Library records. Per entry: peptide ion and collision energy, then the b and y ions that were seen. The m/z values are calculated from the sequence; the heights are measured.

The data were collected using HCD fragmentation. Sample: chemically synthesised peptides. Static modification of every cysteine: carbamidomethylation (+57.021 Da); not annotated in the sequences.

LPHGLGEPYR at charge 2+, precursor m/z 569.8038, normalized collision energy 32
    mz = 175.119; rel_int = 5; label = y1
    mz = 211.144; rel_int = 3; label = b2
    mz = 348.203; rel_int = 6; label = b3
    mz = 405.224; rel_int = 3; label = b4
    mz = 435.235; rel_int = 13; label = y3
    mz = 464.735; rel_int = 100; label = y8^2+
    mz = 513.262; rel_int = 19; label = y9^2+
    mz = 518.309; rel_int = 1; label = b5
    mz = 564.278; rel_int = 1; label = y4
    mz = 621.299; rel_int = 15; label = y5
    mz = 704.373; rel_int = 1; label = b7
    mz = 734.383; rel_int = 13; label = y6
    mz = 791.405; rel_int = 56; label = y7
    mz = 928.464; rel_int = 23; label = y8
    mz = 1025.516; rel_int = 2; label = y9

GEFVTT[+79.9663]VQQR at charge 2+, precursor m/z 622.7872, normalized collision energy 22
    mz = 175.119; rel_int = 15; label = y1
    mz = 187.071; rel_int = 14; label = b2
    mz = 303.178; rel_int = 16; label = y2
    mz = 334.140; rel_int = 72; label = b3
    mz = 431.236; rel_int = 91; label = y3
    mz = 433.208; rel_int = 37; label = b4
    mz = 456.221; rel_int = 17; label = y7^2+
    mz = 529.755; rel_int = 74; label = y8^2+
    mz = 534.256; rel_int = 20; label = b5
    mz = 711.319; rel_int = 22; label = y5
    mz = 812.366; rel_int = 100; label = y6
    mz = 814.338; rel_int = 8; label = b7
    mz = 911.435; rel_int = 36; label = y7
    mz = 1058.503; rel_int = 10; label = y8

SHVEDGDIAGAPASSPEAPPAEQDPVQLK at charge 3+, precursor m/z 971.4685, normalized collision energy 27
    mz = 147.113; rel_int = 3; label = y1
    mz = 225.098; rel_int = 2; label = b2
    mz = 260.197; rel_int = 3; label = y2
    mz = 324.167; rel_int = 3; label = b3
    mz = 388.255; rel_int = 2; label = y3
    mz = 453.209; rel_int = 2; label = b4
    mz = 491.217; rel_int = 4; label = b10^2+
    mz = 526.736; rel_int = 4; label = b11^2+
    mz = 562.801; rel_int = 4; label = y10^2+
    mz = 568.236; rel_int = 3; label = b5
    mz = 575.262; rel_int = 2; label = b12^2+
    mz = 584.377; rel_int = 20; label = y5
    mz = 611.327; rel_int = 100; label = y11^2+
    mz = 646.846; rel_int = 7; label = y12^2+
    mz = 654.297; rel_int = 1; label = b14^2+
    mz = 697.813; rel_int = 1; label = b15^2+
    mz = 699.404; rel_int = 3; label = y6
    mz = 740.285; rel_int = 7; label = b7
    mz = 746.339; rel_int = 9; label = b16^2+
    mz = 759.894; rel_int = 25; label = y14^2+
    mz = 803.410; rel_int = 3; label = y15^2+
    mz = 810.860; rel_int = 4; label = b17^2+
    mz = 827.462; rel_int = 3; label = y7
    mz = 846.379; rel_int = 2; label = b18^2+
    mz = 853.369; rel_int = 11; label = b8
    mz = 924.406; rel_int = 13; label = b9
    mz = 930.971; rel_int = 19; label = y18^2+
    mz = 956.505; rel_int = 3; label = y8
    mz = 966.489; rel_int = 3; label = y19^2+
    mz = 981.427; rel_int = 10; label = b10
    mz = 1027.542; rel_int = 3; label = y9
    mz = 1052.464; rel_int = 60; label = b11
    mz = 1124.595; rel_int = 14; label = y10
    mz = 1220.554; rel_int = 5; label = b13
    mz = 1221.647; rel_int = 65; label = y11
    mz = 1292.684; rel_int = 5; label = y12
    mz = 1307.586; rel_int = 3; label = b14
    mz = 1394.618; rel_int = 11; label = b15
    mz = 1421.727; rel_int = 1; label = y13
    mz = 1518.780; rel_int = 14; label = y14
    mz = 1605.812; rel_int = 2; label = y15
    mz = 1620.714; rel_int = 2; label = b17
    mz = 1691.751; rel_int = 12; label = b18

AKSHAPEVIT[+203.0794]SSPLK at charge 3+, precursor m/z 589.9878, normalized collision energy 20
    mz = 147.113; rel_int = 4; label = y1
    mz = 357.250; rel_int = 5; label = y3
    mz = 361.185; rel_int = 6; label = b7^2+
    mz = 410.719; rel_int = 38; label = b8^2+
    mz = 424.230; rel_int = 19; label = b4
    mz = 467.261; rel_int = 100; label = b9^2+
    mz = 495.267; rel_int = 81; label = b5
    mz = 531.314; rel_int = 24; label = y5
    mz = 637.348; rel_int = 24; label = y10^2+
    mz = 784.912; rel_int = 12; label = y13^2+
    mz = 820.431; rel_int = 30; label = b8
    mz = 835.441; rel_int = 32; label = y6
    mz = 948.525; rel_int = 18; label = y7

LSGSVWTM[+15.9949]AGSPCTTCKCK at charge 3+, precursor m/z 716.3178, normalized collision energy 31
    mz = 147.113; rel_int = 32; label = y1
    mz = 201.123; rel_int = 67; label = b2
    mz = 307.143; rel_int = 25; label = y2
    mz = 345.177; rel_int = 22; label = b4
    mz = 444.245; rel_int = 9; label = b5
    mz = 527.728; rel_int = 35; label = y8^2+
    mz = 571.244; rel_int = 12; label = y9^2+
    mz = 595.269; rel_int = 13; label = y4
    mz = 599.754; rel_int = 18; label = y10^2+
    mz = 696.317; rel_int = 21; label = y5
    mz = 708.791; rel_int = 46; label = y12^2+
    mz = 759.314; rel_int = 78; label = y13^2+
    mz = 797.364; rel_int = 27; label = y6
    mz = 852.354; rel_int = 97; label = y14^2+
    mz = 901.888; rel_int = 27; label = y15^2+
    mz = 973.915; rel_int = 39; label = y17^2+
    mz = 1017.431; rel_int = 47; label = y18^2+
    mz = 1054.448; rel_int = 100; label = y8
    mz = 1141.480; rel_int = 27; label = y9
    mz = 1198.501; rel_int = 48; label = y10
    mz = 1269.538; rel_int = 27; label = y11
    mz = 1416.574; rel_int = 13; label = y12

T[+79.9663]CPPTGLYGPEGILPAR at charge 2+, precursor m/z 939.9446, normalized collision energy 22
    mz = 175.119; rel_int = 2; label = y1
    mz = 342.052; rel_int = 1; label = b2
    mz = 343.209; rel_int = 17; label = y3
    mz = 456.293; rel_int = 7; label = y4
    mz = 569.377; rel_int = 3; label = y5
    mz = 626.398; rel_int = 2; label = y6
    mz = 769.422; rel_int = 100; label = y15^2+
    mz = 807.311; rel_int = 1; label = b7
    mz = 849.438; rel_int = 3; label = y16^2+
    mz = 852.494; rel_int = 5; label = y8
    mz = 909.515; rel_int = 15; label = y9
    mz = 970.374; rel_int = 2; label = b8
    mz = 1072.579; rel_int = 11; label = y10
    mz = 1185.663; rel_int = 8; label = y11
    mz = 1242.684; rel_int = 3; label = y12
    mz = 1440.785; rel_int = 4; label = y14
    mz = 1536.680; rel_int = 2; label = b14
    mz = 1537.837; rel_int = 3; label = y15

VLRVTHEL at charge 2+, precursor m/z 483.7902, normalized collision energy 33
    mz = 132.102; rel_int = 13; label = y1
    mz = 213.160; rel_int = 5; label = b2
    mz = 261.145; rel_int = 5; label = y2
    mz = 353.722; rel_int = 100; label = b6^2+
    mz = 369.261; rel_int = 15; label = b3
    mz = 377.714; rel_int = 2; label = y6^2+
    mz = 398.203; rel_int = 9; label = y3
    mz = 418.243; rel_int = 84; label = b7^2+
    mz = 434.256; rel_int = 3; label = y7^2+
    mz = 468.329; rel_int = 7; label = b4
    mz = 499.251; rel_int = 3; label = y4
    mz = 569.377; rel_int = 71; label = b5
    mz = 598.320; rel_int = 3; label = y5
    mz = 706.436; rel_int = 100; label = b6
    mz = 754.421; rel_int = 12; label = y6
    mz = 835.478; rel_int = 8; label = b7
    mz = 867.505; rel_int = 10; label = y7

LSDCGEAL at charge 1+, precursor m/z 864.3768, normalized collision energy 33
    mz = 132.102; rel_int = 22; label = y1
    mz = 201.123; rel_int = 62; label = b2
    mz = 203.139; rel_int = 26; label = y2
    mz = 316.150; rel_int = 100; label = b3
    mz = 476.181; rel_int = 59; label = b4
    mz = 549.234; rel_int = 26; label = y5
    mz = 662.245; rel_int = 91; label = b6
    mz = 733.282; rel_int = 65; label = b7

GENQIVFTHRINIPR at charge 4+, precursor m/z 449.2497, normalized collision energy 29
    mz = 175.119; rel_int = 4; label = y1
    mz = 187.071; rel_int = 34; label = b2
    mz = 272.172; rel_int = 5; label = y2
    mz = 301.114; rel_int = 4; label = b3
    mz = 302.519; rel_int = 3; label = y7^3+
    mz = 336.202; rel_int = 5; label = y8^3+
    mz = 384.746; rel_int = 6; label = y6^2+
    mz = 385.224; rel_int = 17; label = y9^3+
    mz = 418.247; rel_int = 27; label = y10^3+
    mz = 429.173; rel_int = 6; label = b4
    mz = 453.275; rel_int = 25; label = y7^2+
    mz = 455.942; rel_int = 9; label = y11^3+
    mz = 498.628; rel_int = 2; label = y12^3+
    mz = 499.299; rel_int = 3; label = y4
    mz = 503.799; rel_int = 49; label = y8^2+
    mz = 536.642; rel_int = 11; label = y13^3+
    mz = 540.627; rel_int = 1; label = b14^3+
    mz = 542.257; rel_int = 4; label = b5
    mz = 577.333; rel_int = 100; label = y9^2+
    mz = 612.383; rel_int = 3; label = y5
    mz = 626.867; rel_int = 72; label = y10^2+
    mz = 683.409; rel_int = 43; label = y11^2+
    mz = 747.439; rel_int = 2; label = y12^2+

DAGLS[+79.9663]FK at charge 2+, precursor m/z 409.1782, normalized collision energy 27
    mz = 147.113; rel_int = 21; label = y1
    mz = 187.071; rel_int = 87; label = b2
    mz = 244.093; rel_int = 16; label = b3
    mz = 287.635; rel_int = 3; label = y4^2+
    mz = 294.181; rel_int = 53; label = y2
    mz = 316.146; rel_int = 2; label = y5^2+
    mz = 351.665; rel_int = 8; label = y6^2+
    mz = 461.180; rel_int = 21; label = y3
    mz = 574.264; rel_int = 5; label = y4
    mz = 631.285; rel_int = 100; label = y5
    mz = 702.322; rel_int = 5; label = y6

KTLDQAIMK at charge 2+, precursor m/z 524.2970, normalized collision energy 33
    mz = 147.113; rel_int = 82; label = y1
    mz = 230.150; rel_int = 13; label = b2
    mz = 278.153; rel_int = 69; label = y2
    mz = 293.663; rel_int = 3; label = b5^2+
    mz = 343.234; rel_int = 5; label = b3
    mz = 391.237; rel_int = 21; label = y3
    mz = 458.261; rel_int = 13; label = b4
    mz = 462.274; rel_int = 15; label = y4
    mz = 586.320; rel_int = 10; label = b5
    mz = 590.333; rel_int = 31; label = y5
    mz = 657.357; rel_int = 44; label = b6
    mz = 705.360; rel_int = 36; label = y6
    mz = 770.441; rel_int = 33; label = b7
    mz = 818.444; rel_int = 72; label = y7
    mz = 901.481; rel_int = 26; label = b8
    mz = 919.492; rel_int = 100; label = y8

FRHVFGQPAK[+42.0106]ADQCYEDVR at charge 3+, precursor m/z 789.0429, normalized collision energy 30
    mz = 175.119; rel_int = 9; label = y1
    mz = 274.187; rel_int = 68; label = y2
    mz = 304.177; rel_int = 8; label = b2
    mz = 436.730; rel_int = 48; label = b7^2+
    mz = 441.236; rel_int = 7; label = b3
    mz = 520.775; rel_int = 20; label = b9^2+
    mz = 540.304; rel_int = 22; label = b4
    mz = 605.828; rel_int = 26; label = b10^2+
    mz = 641.346; rel_int = 12; label = b11^2+
    mz = 681.320; rel_int = 26; label = y5
    mz = 687.373; rel_int = 21; label = b5
    mz = 744.394; rel_int = 21; label = b6
    mz = 747.338; rel_int = 43; label = y12^2+
    mz = 841.351; rel_int = 30; label = y6
    mz = 872.453; rel_int = 100; label = b7
    mz = 969.409; rel_int = 33; label = y7
    mz = 1040.542; rel_int = 26; label = b9
    mz = 1084.436; rel_int = 65; label = y8
    mz = 1155.474; rel_int = 68; label = y9
    mz = 1325.579; rel_int = 19; label = y10
    mz = 1396.616; rel_int = 7; label = y11

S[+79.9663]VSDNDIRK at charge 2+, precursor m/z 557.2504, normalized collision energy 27
    mz = 147.113; rel_int = 10; label = y1
    mz = 267.074; rel_int = 12; label = b2
    mz = 303.214; rel_int = 10; label = y2
    mz = 323.188; rel_int = 3; label = y5^2+
    mz = 354.106; rel_int = 6; label = b3
    mz = 380.701; rel_int = 5; label = y6^2+
    mz = 416.298; rel_int = 42; label = y3
    mz = 424.217; rel_int = 100; label = y7^2+
    mz = 469.133; rel_int = 3; label = b4
    mz = 473.751; rel_int = 35; label = y8^2+
    mz = 531.325; rel_int = 8; label = y4
    mz = 645.368; rel_int = 43; label = y5
    mz = 760.395; rel_int = 32; label = y6
    mz = 847.427; rel_int = 72; label = y7
    mz = 967.388; rel_int = 6; label = b8